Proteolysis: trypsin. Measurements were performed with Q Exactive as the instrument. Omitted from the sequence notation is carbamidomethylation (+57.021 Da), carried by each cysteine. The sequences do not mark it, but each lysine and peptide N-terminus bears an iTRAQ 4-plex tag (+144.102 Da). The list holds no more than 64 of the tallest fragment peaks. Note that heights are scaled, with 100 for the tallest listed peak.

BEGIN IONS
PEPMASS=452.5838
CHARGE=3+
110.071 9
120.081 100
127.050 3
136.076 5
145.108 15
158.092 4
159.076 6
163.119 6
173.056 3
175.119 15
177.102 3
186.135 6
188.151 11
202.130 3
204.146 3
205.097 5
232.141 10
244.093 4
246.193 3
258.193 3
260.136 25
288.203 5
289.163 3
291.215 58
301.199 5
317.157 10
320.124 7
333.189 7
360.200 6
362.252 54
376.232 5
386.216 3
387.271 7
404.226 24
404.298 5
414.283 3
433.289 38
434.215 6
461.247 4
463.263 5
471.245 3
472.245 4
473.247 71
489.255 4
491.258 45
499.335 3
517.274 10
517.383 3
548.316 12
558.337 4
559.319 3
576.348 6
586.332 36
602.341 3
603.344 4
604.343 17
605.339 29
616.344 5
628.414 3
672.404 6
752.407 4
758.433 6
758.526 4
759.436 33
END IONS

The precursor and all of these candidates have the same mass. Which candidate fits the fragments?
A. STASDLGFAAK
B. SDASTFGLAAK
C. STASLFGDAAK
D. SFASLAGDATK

Answer: C

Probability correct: 99%
Peak annotations: 291.215 = y1 +K, 362.252 = y2 +A, 433.289 = y3 +A, 548.316 = y4 +D, 605.339 = y5 +G, 752.407 = y6 +F, 232.141 = b1 +S, 333.189 = b2 +T, 404.226 = b3 +A, 491.258 = b4 +S, 604.343 = b5 +L, 386.216 = b3-H2O, 473.247 = b4-H2O, 586.332 = b5-H2O, 204.146 = a1, 376.232 = a3, 463.263 = a4, 576.348 = a5, 159.076 = internal-AS, 173.056 = internal-GD, 177.102 = internal-FG-CO, 205.097 = internal-FG, 244.093 = internal-GDA, 320.124 = internal-FGD, 120.081 = immonium F, 145.108 = intact tag